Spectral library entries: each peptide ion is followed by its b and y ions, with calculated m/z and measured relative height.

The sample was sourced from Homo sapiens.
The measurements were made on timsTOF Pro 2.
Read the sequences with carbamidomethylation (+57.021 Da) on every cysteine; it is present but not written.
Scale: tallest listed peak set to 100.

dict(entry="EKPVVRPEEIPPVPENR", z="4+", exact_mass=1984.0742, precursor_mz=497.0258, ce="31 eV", MZ=[289.162, 404.719, 418.204, 515.257, 532.790, 553.334, 589.332, 614.326, 637.859, 711.378, 766.415, 808.431, 864.476, 921.515, 935.531, 1064.573], y=[19.8, 19.8, 15.1, 100.0, 22.2, 21.5, 25.8, 11.9, 37.0, 15.4, 4.2, 8.1, 12.7, 21.6, 7.5, 4.4], annotation=["y2", "y7(2+)", "y3", "y4", "b9(2+)", "b5", "b10(2+)", "y5", "b11(2+)", "y6", "y13(2+)", "y7", "y15(2+)", "y8", "b8", "b9"])

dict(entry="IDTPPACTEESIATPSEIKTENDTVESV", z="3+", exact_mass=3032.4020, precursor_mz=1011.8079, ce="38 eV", MZ=[229.118, 330.166, 334.161, 427.219, 534.277, 595.309, 617.812, 755.339, 774.375, 860.418, 993.437, 1114.472, 1201.504, 1352.629, 1415.153, 1458.669, 1486.673], y=[59.4, 100.0, 45.4, 36.9, 45.0, 26.3, 39.6, 58.7, 47.8, 34.5, 6.8, 19.1, 23.2, 7.8, 29.7, 50.5, 21.8], annotation=["b2", "b3", "y3", "b4", "y5", "b6", "y11(2+)", "b7", "y14(2+)", "y16(2+)", "y9", "b10", "b11", "y25(2+)", "b26(2+)", "b27(2+)", "b14"])

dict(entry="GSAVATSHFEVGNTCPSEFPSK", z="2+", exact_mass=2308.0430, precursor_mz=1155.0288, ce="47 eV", MZ=[331.198, 478.266, 711.342, 1358.634, 1451.647], y=[25.7, 90.4, 61.0, 100.0, 94.9], annotation=["y3", "y4", "b8", "b14", "y13"])

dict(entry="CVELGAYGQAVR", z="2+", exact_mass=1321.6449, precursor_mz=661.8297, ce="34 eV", MZ=[345.224, 389.149, 502.233, 530.305, 559.254, 764.405, 821.426, 934.510, 1063.553], y=[33.2, 23.5, 13.7, 26.9, 32.3, 21.6, 100.0, 26.2, 30.7], annotation=["y3", "b3", "b4", "y5", "b5", "y7", "y8", "y9", "y10"])

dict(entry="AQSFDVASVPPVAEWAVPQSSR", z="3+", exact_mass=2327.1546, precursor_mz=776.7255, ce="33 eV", MZ=[549.230, 574.294, 648.299, 673.363, 712.370, 719.336, 744.400, 806.368, 905.436, 930.479, 1002.489, 1130.559, 1198.610, 1269.647], y=[35.5, 100.0, 31.5, 30.8, 54.0, 29.8, 34.7, 61.1, 22.2, 6.7, 15.3, 14.5, 17.2, 24.4], annotation=["b5", "y5", "b6", "y6", "y13(2+)", "b7", "y7", "b8", "b9", "y8", "b10", "y10", "b12", "b13"])

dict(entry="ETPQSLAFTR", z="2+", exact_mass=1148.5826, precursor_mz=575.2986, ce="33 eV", MZ=[276.167, 423.235, 456.209, 494.272, 543.241, 607.356, 694.388, 822.447, 919.500], y=[19.0, 28.1, 2.1, 51.1, 16.9, 36.3, 100.0, 53.2, 43.1], annotation=["y2", "y3", "b4", "y4", "b5", "y5", "y6", "y7", "y8"])

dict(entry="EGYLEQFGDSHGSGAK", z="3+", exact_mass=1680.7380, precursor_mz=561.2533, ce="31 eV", MZ=[322.162, 350.135, 408.186, 419.225, 463.219, 481.720, 545.749, 556.284, 592.261, 610.271, 643.316, 666.813, 748.344, 758.343, 768.323, 815.364, 924.410, 962.433, 1090.491], y=[24.6, 99.1, 100.0, 75.3, 51.2, 100.0, 68.4, 68.4, 91.2, 57.2, 82.3, 67.0, 49.8, 49.8, 39.5, 33.0, 93.5, 51.2, 80.9], annotation=["y7(2+)", "b3", "y9(2+)", "y5", "b4", "y10(2+)", "y11(2+)", "y6", "b5", "y12(2+)", "y7", "y13(2+)", "y14(2+)", "y8", "b15(2+)", "y9", "b8", "y10", "y11"])

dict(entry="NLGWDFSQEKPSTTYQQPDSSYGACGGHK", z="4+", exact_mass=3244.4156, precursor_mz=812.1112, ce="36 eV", MZ=[228.134, 285.156, 425.187, 471.235, 512.219, 558.245, 569.733, 586.262, 618.259, 629.282, 651.809, 682.288, 686.304, 745.849, 746.318, 796.373, 820.362, 849.367, 877.905, 928.897, 936.399, 972.413, 1005.963, 1020.939, 1023.431, 1077.464, 1138.458, 1205.559, 1235.511, 1257.053], y=[33.8, 36.3, 25.1, 37.6, 71.1, 32.0, 35.5, 32.5, 100.0, 18.2, 39.1, 46.8, 17.7, 45.0, 73.7, 32.5, 20.5, 26.1, 8.4, 38.1, 33.3, 27.9, 22.8, 34.0, 24.8, 26.6, 27.6, 17.9, 24.0, 24.0], annotation=["b2", "b3", "y8(2+)", "b4", "y10(2+)", "y5", "y11(2+)", "b5", "y12(2+)", "y6", "b11(2+)", "y13(2+)", "y7", "b13(2+)", "y14(2+)", "b14(2+)", "b7", "y8", "b15(2+)", "y17(2+)", "y9", "y18(2+)", "b17(2+)", "y19(2+)", "y10", "b9", "y11", "b10", "y12", "y23(2+)"])

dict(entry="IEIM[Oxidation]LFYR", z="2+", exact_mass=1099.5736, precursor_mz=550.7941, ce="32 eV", MZ=[243.134, 356.218, 485.251, 598.335, 745.370, 858.454, 987.497], y=[56.4, 33.1, 63.4, 25.6, 71.3, 100.0, 84.2], annotation=["b2", "b3", "y3", "y4", "y5", "y6", "y7"])

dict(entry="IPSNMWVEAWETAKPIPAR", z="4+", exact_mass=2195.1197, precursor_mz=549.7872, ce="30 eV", MZ=[543.260, 553.346, 681.441, 752.478, 982.568], y=[97.7, 52.3, 100.0, 47.7, 69.2], annotation=["b5", "y5", "y6", "y7", "y9"])

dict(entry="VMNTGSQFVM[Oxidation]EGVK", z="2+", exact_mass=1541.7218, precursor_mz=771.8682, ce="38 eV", MZ=[231.116, 303.203, 345.159, 432.245, 446.207, 579.281, 590.260, 678.349, 718.319, 825.417, 865.387, 953.476, 1040.508, 1097.530, 1111.491, 1198.577, 1312.620], y=[52.7, 100.0, 65.2, 81.0, 59.8, 78.3, 30.4, 53.3, 54.9, 48.4, 69.6, 44.6, 59.2, 51.1, 32.6, 67.9, 51.6], annotation=["b2", "y3", "b3", "y4", "b4", "y5", "b6", "y6", "b7", "y7", "b8", "y8", "y9", "y10", "b10", "y11", "y12"])

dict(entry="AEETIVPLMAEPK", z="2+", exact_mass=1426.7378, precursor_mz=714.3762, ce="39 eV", MZ=[330.130, 444.245, 544.261, 785.423, 884.491, 997.575, 1098.623], y=[95.8, 97.9, 100.0, 83.2, 39.9, 72.0, 46.1], annotation=["b3", "y4", "b5", "y7", "y8", "y9", "y10"])

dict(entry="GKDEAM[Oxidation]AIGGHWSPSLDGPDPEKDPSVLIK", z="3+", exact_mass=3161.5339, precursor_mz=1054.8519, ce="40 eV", MZ=[656.434, 771.461, 1083.489, 1125.651, 1254.061, 1453.653], y=[60.8, 53.3, 24.2, 96.7, 100.0, 26.7], annotation=["y6", "y7", "b11", "y10", "b24(2+)", "b14"])

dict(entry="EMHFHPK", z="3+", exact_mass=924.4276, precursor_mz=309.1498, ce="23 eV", MZ=[244.166, 381.224, 390.168, 528.293, 545.218, 665.352], y=[98.0, 92.0, 59.3, 67.3, 62.6, 100.0], annotation=["y2", "y3", "b6(2+)", "y4", "b4", "y5"])